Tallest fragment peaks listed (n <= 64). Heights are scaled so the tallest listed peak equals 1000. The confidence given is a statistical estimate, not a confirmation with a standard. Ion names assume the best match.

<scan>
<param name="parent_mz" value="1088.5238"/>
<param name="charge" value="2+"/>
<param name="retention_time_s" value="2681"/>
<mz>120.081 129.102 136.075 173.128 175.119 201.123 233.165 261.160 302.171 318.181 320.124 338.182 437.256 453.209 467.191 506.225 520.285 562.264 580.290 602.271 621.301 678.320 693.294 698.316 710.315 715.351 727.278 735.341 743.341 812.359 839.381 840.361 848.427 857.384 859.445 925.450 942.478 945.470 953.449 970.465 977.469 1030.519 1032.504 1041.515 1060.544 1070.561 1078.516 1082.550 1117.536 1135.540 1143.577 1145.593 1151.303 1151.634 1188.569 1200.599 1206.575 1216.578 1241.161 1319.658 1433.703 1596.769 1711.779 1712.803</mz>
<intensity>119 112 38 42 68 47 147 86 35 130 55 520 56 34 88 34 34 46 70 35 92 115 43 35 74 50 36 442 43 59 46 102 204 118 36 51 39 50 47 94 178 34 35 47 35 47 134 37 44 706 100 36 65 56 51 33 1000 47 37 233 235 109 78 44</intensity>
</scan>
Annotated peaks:
1206.575 y12
1135.540 y11
338.182 y2
735.341 y7
1433.703 y14
1319.658 y13
848.427 y8
977.469 y9
233.165 a2
1078.516 y10
318.181 b3
120.081 imm(F)
857.384 b7
678.320 y6
1596.769 y15
840.361 b7-17
970.465 b8
621.301 y5
467.191 int(FGFD)
261.160 b2
1711.779 y16
175.119 y1
320.124 int(GFD)
1188.569 y12-18
953.449 b8-17
562.264 b5-18
1117.536 y11-18
743.341 b6
942.478 a8
136.075 imm(Y)
453.209 y3
506.225 int(DYNI)
Likeliest peptide: LFGFDYNIAGTEIGGPADYR
Estimated probability: 99%
Modifications: none
Mass error: +2.6 ppm
Backbone bonds with an ion: 17 of 19
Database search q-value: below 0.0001
Source protein: Sulfatase (Amuc_1755, B2UML7)
Residues: 209-228
Species: Akkermansia muciniphila

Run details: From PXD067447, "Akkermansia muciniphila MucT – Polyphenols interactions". The analysed material came from Akkermansia muciniphila ATCC BAA-835. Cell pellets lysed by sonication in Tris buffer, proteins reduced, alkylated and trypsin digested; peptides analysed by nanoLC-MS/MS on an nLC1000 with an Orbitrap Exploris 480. Digestion: trypsin. Tandem mass spectra were obtained on Orbitrap Exploris 480 by means of HCD fragmentation.